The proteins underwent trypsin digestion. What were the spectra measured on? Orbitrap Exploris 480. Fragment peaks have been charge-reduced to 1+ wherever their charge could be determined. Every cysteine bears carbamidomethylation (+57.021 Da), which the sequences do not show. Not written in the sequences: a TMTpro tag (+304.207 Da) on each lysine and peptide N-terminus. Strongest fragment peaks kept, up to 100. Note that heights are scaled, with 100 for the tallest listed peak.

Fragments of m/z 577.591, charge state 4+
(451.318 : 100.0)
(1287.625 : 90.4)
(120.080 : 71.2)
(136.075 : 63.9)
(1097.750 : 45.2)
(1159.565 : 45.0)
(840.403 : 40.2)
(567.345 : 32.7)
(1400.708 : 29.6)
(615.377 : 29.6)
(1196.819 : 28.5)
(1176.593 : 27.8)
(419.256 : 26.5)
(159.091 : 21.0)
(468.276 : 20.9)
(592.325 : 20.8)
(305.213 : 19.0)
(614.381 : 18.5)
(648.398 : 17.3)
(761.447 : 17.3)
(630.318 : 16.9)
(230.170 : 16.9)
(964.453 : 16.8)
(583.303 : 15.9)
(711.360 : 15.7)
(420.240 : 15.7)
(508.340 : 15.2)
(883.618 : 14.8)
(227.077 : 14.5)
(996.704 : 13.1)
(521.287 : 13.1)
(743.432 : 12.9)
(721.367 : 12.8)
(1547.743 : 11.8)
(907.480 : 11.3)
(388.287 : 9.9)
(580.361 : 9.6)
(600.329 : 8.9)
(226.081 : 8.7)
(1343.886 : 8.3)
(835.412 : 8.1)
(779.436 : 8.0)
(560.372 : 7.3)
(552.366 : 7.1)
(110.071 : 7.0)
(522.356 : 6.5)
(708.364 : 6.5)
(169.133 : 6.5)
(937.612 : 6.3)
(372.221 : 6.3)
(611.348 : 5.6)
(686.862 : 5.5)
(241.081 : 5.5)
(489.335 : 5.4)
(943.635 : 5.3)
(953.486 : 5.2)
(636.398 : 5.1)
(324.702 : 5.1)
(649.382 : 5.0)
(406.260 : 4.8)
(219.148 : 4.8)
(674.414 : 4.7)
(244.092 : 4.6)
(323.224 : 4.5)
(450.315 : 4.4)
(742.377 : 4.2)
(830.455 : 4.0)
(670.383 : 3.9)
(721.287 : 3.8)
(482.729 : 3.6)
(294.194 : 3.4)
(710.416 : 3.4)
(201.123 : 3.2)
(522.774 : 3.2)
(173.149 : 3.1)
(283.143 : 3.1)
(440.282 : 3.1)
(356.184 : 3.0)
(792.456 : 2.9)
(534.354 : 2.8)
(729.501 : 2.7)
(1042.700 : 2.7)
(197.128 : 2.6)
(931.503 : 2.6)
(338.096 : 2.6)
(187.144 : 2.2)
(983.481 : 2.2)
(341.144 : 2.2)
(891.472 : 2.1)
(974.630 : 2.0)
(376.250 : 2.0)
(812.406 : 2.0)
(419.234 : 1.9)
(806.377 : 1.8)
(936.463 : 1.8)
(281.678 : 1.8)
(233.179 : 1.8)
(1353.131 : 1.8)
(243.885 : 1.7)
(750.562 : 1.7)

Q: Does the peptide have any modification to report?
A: Yes; deamidation on N2.

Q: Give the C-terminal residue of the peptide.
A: K, lysine.

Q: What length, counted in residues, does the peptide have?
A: 12 amino acid residues.

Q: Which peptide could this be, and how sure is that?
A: TN[Deamidated]AENEFVTIKK
ID confidence: 99%

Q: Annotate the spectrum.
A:
| m/z | ion |
|---|---|
| 451.318 | y1 |
| 883.618 | y2 |
| 996.704 | y3 |
| 1097.750 | y4 |
| 1196.819 | y5 |
| 1343.886 | y6 |
| 406.260 | b1 |
| 521.287 | b2 |
| 592.325 | b3 |
| 721.367 | b4 |
| 835.412 | b5 |
| 964.453 | b6 |
| 120.080 | F immonium |
| 305.213 | tag ion |

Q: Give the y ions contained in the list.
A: y1, y2, y3, y4, y5 and y6.